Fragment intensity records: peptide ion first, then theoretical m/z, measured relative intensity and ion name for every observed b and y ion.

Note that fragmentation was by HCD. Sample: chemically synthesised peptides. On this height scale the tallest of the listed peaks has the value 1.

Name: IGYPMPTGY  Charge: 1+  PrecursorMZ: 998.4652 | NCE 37
- (171.113, 0.57) <b2>
- (182.081, 0.27) <y1>
- (239.103, 0.18) <y2>
- (334.176, 0.12) <b3>
- (340.150, 0.38) <y3>
- (431.229, 0.11) <b4>
- (437.203, 1.00) <y4>
- (568.244, 0.08) <y5>
- (665.296, 0.04) <y6>

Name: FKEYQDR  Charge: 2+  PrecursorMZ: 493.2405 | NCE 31
- (175.119, 0.16) <y1>
- (276.171, 0.15) <b2>
- (290.146, 0.03) <y2>
- (405.213, 0.10) <b3>
- (418.204, 0.06) <y3>
- (419.706, 0.30) <y6²⁺>
- (581.268, 0.34) <y4>
- (710.310, 1.00) <y5>
- (811.362, 0.03) <b6>
- (838.405, 0.06) <y6>

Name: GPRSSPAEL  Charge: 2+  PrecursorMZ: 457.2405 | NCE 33
- (132.102, 0.45) <y1>
- (261.145, 0.02) <y2>
- (291.653, 0.34) <b6²⁺>
- (311.183, 0.03) <b3>
- (327.172, 0.13) <b7²⁺>
- (391.693, 0.07) <b8²⁺>
- (398.215, 0.03) <b4>
- (429.234, 0.02) <y4>
- (485.247, 0.27) <b5>
- (582.299, 0.02) <b6>
- (653.337, 1.00) <b7>
- (782.379, 0.76) <b8>

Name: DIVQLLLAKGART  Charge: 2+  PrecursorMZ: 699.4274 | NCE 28
- (229.118, 0.50) <b2>
- (328.187, 0.33) <b3>
- (404.225, 0.50) <y4>
- (456.245, 0.50) <b4>
- (532.320, 0.33) <y5>
- (535.838, 0.50) <y10²⁺>
- (569.329, 0.50) <b5>
- (585.372, 1.00) <y11²⁺>
- (603.357, 0.67) <y6>
- (639.898, 0.33) <b12²⁺>
- (682.413, 0.33) <b6>
- (716.441, 0.83) <y7>
- (829.525, 0.67) <y8>
- (942.609, 0.50) <y9>
- (1070.668, 0.33) <y10>

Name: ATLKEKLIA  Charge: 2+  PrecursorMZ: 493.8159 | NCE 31
- (173.092, 0.59) <b2>
- (203.139, 0.71) <y2>
- (351.231, 0.11) <y6²⁺>
- (392.750, 0.45) <b7²⁺>
- (407.773, 0.25) <y7²⁺>
- (414.271, 0.15) <b4>
- (444.318, 0.14) <y4>
- (449.292, 0.41) <b8²⁺>
- (458.297, 0.41) <y8²⁺>
- (543.314, 0.30) <b5>
- (573.361, 0.23) <y5>
- (671.409, 0.45) <b6>
- (701.456, 0.54) <y6>
- (784.493, 1.00) <b7>
- (814.540, 0.33) <y7>

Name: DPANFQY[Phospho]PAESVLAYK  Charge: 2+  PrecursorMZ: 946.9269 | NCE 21
- (147.113, 0.05) <y1>
- (213.087, 0.04) <b2>
- (284.124, 0.05) <b3>
- (310.176, 0.17) <y2>
- (381.213, 0.17) <y3>
- (398.167, 0.27) <b4>
- (494.297, 0.14) <y4>
- (545.235, 0.28) <b5>
- (673.294, 0.27) <b6>
- (674.813, 0.11) <y11²⁺>
- (680.398, 0.11) <y6>
- (748.347, 0.12) <y12²⁺>
- (805.369, 0.37) <y13²⁺>
- (840.887, 0.24) <y14²⁺>
- (889.413, 0.25) <y15²⁺>
- (916.324, 0.70) <b7>
- (977.530, 1.00) <y9>
- (1220.560, 0.36) <y10>
- (1348.618, 0.15) <y11>
- (1495.687, 0.21) <y12>
- (1512.641, 0.06) <b13>
- (1583.678, 0.05) <b14>
- (1609.730, 0.04) <y13>

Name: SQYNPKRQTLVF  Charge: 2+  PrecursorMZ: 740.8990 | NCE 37
- (166.086, 0.10) <y1>
- (216.098, 1.00) <b2>
- (265.155, 0.07) <y2>
- (379.161, 0.11) <b3>
- (493.204, 0.02) <b4>
- (501.759, 0.02) <b8²⁺>
- (608.825, 0.02) <b10²⁺>
- (763.446, 0.07) <y6>
- (874.453, 0.03) <b7>
- (891.541, 0.04) <y7>
- (988.594, 0.45) <y8>
- (1102.637, 0.17) <y9>
- (1216.643, 0.04) <b10>
- (1265.700, 0.18) <y10>

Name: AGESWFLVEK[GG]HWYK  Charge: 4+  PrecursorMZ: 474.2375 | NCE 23
- (129.066, 0.07) <b2>
- (147.113, 0.03) <y1>
- (258.108, 0.03) <b3>
- (310.176, 0.03) <y2>
- (345.140, 0.03) <b4>
- (368.526, 0.03) <y7³⁺>
- (406.221, 0.09) <y8³⁺>
- (438.230, 0.04) <y5²⁺>
- (455.243, 0.12) <y9³⁺>
- (496.255, 0.02) <y3>
- (502.751, 0.12) <y6²⁺>
- (517.270, 0.02) <y10³⁺>
- (531.220, 0.08) <b5>
- (546.281, 0.04) <y11³⁺>
- (552.285, 0.70) <y7²⁺>
- (583.279, 0.11) <b13³⁺>
- (589.295, 0.03) <y12³⁺>
- (608.302, 0.06) <y13³⁺>
- (608.827, 1.00) <y8²⁺>
- (633.314, 0.02) <y4>
- (678.288, 0.13) <b6>
- (682.362, 0.46) <y9²⁺>
- (775.401, 0.07) <y10²⁺>
- (791.372, 0.02) <b7>
- (818.917, 0.18) <y11²⁺>
- (875.452, 0.02) <y5>
- (1004.495, 0.04) <y6>

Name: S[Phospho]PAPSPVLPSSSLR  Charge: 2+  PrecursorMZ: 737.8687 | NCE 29
- (265.058, 0.21) <b2>
- (336.096, 0.44) <b3>
- (433.148, 0.01) <b4>
- (478.282, 0.48) <y9²⁺>
- (520.180, 0.05) <b5>
- (521.798, 0.06) <y10²⁺>
- (549.299, 0.02) <y5>
- (570.325, 0.66) <y11²⁺>
- (605.843, 0.10) <y12²⁺>
- (646.352, 0.55) <y6>
- (654.370, 0.01) <y13²⁺>
- (716.302, 0.02) <b7>
- (759.436, 0.21) <y7>
- (829.386, 0.01) <b8>
- (858.504, 0.05) <y8>
- (955.557, 0.44) <y9>
- (1042.589, 0.10) <y10>
- (1139.642, 1.00) <y11>
- (1210.679, 0.03) <y12>

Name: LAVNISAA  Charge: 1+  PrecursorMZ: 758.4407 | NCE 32
- (161.092, 0.04) <y2>
- (185.128, 0.55) <b2>
- (248.124, 0.13) <y3>
- (284.197, 0.36) <b3>
- (361.208, 0.04) <y4>
- (398.240, 1.00) <b4>
- (475.251, 0.04) <y5>
- (511.324, 0.31) <b5>
- (598.356, 0.07) <b6>
- (669.393, 0.04) <b7>